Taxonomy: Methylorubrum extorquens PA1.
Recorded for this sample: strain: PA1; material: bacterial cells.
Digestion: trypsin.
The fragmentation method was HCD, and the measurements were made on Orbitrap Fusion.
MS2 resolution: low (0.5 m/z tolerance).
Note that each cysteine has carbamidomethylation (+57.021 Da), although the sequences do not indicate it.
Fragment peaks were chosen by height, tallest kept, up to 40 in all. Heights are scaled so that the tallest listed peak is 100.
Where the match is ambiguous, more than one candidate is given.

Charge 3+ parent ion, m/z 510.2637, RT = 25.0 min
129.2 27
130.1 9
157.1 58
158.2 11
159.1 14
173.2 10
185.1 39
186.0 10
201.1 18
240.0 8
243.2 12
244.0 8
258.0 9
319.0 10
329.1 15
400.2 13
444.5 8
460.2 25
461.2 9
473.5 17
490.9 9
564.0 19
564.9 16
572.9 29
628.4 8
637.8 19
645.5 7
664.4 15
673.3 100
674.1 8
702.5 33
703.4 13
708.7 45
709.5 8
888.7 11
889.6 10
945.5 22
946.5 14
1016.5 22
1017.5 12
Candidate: LAAEQAGWGGKPSEK (secure)
Modifications: none
Chemical formula: C67H105N19O22
Monoisotopic mass: 1527.7682 Da
Error: +0.7 ppm
Explained intensity: 66%
Cleavages seen: 9 of 14
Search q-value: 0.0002
Precursor neutral mass: 1527.769 Da
Ions assigned: 460.2: y4 | 645.5: y6 | 702.5: y7 | 945.5: y9 | 473.5: y9 2+ | 1016.5: y10 | 572.9: y11 2+ | 637.8: y12 2+ | 673.3: y13 2+ | 708.7: y14 2+ | 185.1: b2 | 564.0: y11-H2O 2+ | 157.1: a2 | 159.1: imm. W | 461.2: y4 isotope | 703.4: y7 isotope | 946.5: y9 isotope | 1017.5: y10 isotope